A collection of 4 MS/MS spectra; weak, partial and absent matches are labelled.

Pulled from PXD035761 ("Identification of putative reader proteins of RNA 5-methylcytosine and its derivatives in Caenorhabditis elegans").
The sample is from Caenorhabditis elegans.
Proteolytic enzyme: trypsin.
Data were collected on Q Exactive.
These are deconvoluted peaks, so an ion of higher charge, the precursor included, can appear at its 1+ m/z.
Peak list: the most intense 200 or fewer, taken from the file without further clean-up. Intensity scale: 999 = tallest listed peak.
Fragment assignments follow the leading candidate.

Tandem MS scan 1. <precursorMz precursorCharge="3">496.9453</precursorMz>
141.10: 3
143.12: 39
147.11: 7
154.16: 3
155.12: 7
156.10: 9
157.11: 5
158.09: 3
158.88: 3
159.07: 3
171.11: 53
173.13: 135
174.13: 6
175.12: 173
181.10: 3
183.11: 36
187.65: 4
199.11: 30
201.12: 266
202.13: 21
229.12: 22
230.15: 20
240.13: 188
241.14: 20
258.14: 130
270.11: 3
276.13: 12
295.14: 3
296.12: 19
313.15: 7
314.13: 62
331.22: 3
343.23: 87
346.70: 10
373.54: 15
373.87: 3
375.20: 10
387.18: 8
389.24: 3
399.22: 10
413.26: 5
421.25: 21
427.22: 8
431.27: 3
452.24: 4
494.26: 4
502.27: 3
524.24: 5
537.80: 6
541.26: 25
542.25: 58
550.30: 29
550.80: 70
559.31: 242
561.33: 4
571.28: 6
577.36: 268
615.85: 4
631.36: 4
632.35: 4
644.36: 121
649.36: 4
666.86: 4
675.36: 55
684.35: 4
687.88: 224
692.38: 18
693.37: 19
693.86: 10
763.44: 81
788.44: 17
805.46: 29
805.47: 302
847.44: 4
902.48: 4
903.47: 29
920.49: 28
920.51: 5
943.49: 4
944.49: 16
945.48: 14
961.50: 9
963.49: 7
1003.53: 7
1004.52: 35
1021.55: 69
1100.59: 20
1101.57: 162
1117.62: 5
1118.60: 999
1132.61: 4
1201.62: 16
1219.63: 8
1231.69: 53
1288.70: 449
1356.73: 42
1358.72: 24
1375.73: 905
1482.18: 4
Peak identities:
- 175.12: y1
- 331.22: y2
- 577.36: y4
- 692.38: y5
- 346.70: y5++
- 805.47: y6
- 920.49: y7
- 1021.55: y8
- 1118.60: y9
- 1231.69: y10
- 1288.70: y11
- 1375.73: y12
- 201.12: b2
- 258.14: b3
- 684.35: b7
- 157.11: y1-H2O
- 158.09: y1-NH3
- 413.26: y3-NH3
- 675.36: y5-NH3
- 788.44: y6-NH3
- 902.48: y7-H2O
- 903.47: y7-NH3
- 452.24: y7-NH3++
- 1003.53: y8-H2O
- 1004.52: y8-NH3
- 502.27: y8-H2O++
- 1100.59: y9-H2O
- 1101.57: y9-NH3
- 550.80: y9-H2O++
- 1358.72: y12-NH3
- 183.11: b2-H2O
- 240.13: b3-H2O
- 173.13: a2
- 230.15: a3
- 143.12: int. GL-CO
- 171.11: int. GL
- 181.10: int. PT-H2O
- 199.11: int. PT
- 229.12: int. N[Deamidated]I
- 296.12: int. PTN[Deamidated]-H2O
- 314.13: int. PTN[Deamidated]
- 427.22: int. LPTN[Deamidated]
- 542.25: int. PTN[Deamidated]ID
- 174.13: a2 isotope
- 202.13: b2 isotope
- 241.14: b3-H2O isotope
Candidate peptides:
#1 ISGLPTN[Deamidated]IDFVRR (99%)
Modified residues: deamidation on N7
Elemental formula: C66H109N19O20
Backbone bonds with an ion: 11 of 12
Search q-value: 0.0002
Source protein: Methylcrotonoyl-CoA carboxylase subunit alpha, mitochondrial (mccc-1, O45430)
Residues: 428-440
Organism: Caenorhabditis elegans

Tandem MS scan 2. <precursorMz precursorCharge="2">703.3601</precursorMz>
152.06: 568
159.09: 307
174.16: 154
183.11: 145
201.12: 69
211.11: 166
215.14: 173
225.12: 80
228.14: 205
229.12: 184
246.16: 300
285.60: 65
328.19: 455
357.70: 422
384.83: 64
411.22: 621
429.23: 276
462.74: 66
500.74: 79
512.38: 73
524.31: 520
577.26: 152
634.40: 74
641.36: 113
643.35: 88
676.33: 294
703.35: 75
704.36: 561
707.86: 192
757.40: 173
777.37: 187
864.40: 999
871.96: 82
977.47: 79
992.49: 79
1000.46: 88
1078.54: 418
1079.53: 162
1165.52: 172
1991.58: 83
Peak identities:
- 246.16: y2
- 577.26: y5
- 676.33: y6
- 777.37: y7
- 864.40: y8
- 977.47: y9
- 1078.54: y10
- 229.12: b2
- 328.19: b3
- 429.23: b4
- 211.11: b2-H2O
- 411.22: b4-H2O
- 524.31: b5-H2O
- 201.12: a2
- 215.14: int. TL
Candidate peptides:
#1 [Formyl]-TVVTLSTVTDDAR (85%)
Modified residues: formylation on the N-terminus
Elemental formula: C58H100N16O24
Backbone bonds with an ion: 8 of 12
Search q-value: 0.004
Source protein: Large ribosomal subunit protein eL18 (rpl-18, O45946)
Residues: 79-91
Organism: Caenorhabditis elegans

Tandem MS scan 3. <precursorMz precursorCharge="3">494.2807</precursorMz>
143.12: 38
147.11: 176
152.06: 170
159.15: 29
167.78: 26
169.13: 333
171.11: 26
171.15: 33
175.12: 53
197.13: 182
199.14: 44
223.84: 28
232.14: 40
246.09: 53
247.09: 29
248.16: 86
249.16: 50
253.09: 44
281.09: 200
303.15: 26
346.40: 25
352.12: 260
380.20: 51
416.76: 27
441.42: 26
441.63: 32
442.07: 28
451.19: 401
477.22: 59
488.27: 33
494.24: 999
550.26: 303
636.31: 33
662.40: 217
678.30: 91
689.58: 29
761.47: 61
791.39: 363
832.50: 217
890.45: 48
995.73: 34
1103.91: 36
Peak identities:
- 147.11: y1
- 662.40: y5
- 761.47: y6
- 832.50: y7
- 416.76: y7++
- 281.09: b2
- 352.12: b3
- 451.19: b4
- 550.26: b5
- 253.09: a2
- 488.27: p-H2O+++
- 143.12: int. AV-CO
- 169.13: int. PV-CO
- 171.11: int. AV
- 171.15: int. VV-CO
- 197.13: int. PV
- 199.14: int. VV
Candidate peptides:
#1 [Formyl]-DHAVVVAVYRPVK (85%)
Modified residues: formylation on the N-terminus
Elemental formula: C68H109N19O18
Backbone bonds with an ion: 8 of 12
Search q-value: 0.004
Source protein: rRNA 2'-O-methyltransferase fibrillarin (fib-1, Q22053)
Residues: 336-348
Organism: Caenorhabditis elegans

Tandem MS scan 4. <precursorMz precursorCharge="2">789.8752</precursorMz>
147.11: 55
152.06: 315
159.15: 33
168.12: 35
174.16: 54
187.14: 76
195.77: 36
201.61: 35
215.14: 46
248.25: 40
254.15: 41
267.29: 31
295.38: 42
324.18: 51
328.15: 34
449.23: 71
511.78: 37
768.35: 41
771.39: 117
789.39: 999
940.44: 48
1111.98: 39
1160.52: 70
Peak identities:
- 147.11: y1
- 449.23: y4
- 768.35: y7
- 940.44: y9
- 1160.52: y11
- 215.14: b2
- 254.15: b3-H2O
- 187.14: a2
Candidate peptides:
#1 ITGFGYTAFGN[Deamidated]STNK (80%)
#2 ITGFGYTAFGNSTN[Deamidated]K (10%)
Localization is not certain.
Source protein: ATP-dependent RNA helicase A (rha-1, Q22307)
Residues: 42-56
Organism: Caenorhabditis elegans